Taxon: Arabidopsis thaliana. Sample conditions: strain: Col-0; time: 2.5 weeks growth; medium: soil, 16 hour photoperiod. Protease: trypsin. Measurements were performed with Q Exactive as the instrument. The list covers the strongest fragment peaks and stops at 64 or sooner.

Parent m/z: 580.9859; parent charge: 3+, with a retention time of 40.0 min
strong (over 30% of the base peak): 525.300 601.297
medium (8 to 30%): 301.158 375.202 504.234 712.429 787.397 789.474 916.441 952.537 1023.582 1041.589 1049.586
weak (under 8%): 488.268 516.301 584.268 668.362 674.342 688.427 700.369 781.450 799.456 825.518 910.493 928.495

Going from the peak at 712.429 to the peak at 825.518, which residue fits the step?
Gap: 113.089 | Match: leucine or isoleucine (L/I) | Residue mass: 113.084

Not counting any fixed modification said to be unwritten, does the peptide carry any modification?
Nope.

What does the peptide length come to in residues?
Peptide length = 15 residues.

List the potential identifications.
IELKDIIESVPEAER
Reliability: 99%
Also possible: none close

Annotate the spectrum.
y3+ (375.202); y5+ (601.297); y5++ (301.158); y6+ (700.369); y7+ (787.397); y8+ (916.441); b6+ (712.429); b7+ (825.518); b9+ (1041.589); y5-NH3+ (584.268); b9-H2O+ (1023.582)

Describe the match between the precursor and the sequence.
The m/z calculates to 580.9841, so the error is +3.1 ppm.

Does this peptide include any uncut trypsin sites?
The missed-cleavage count is 1, with no cut after K4.

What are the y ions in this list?
y3, y5, y6, y7 and y8.

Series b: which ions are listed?
b6, b7 and b9.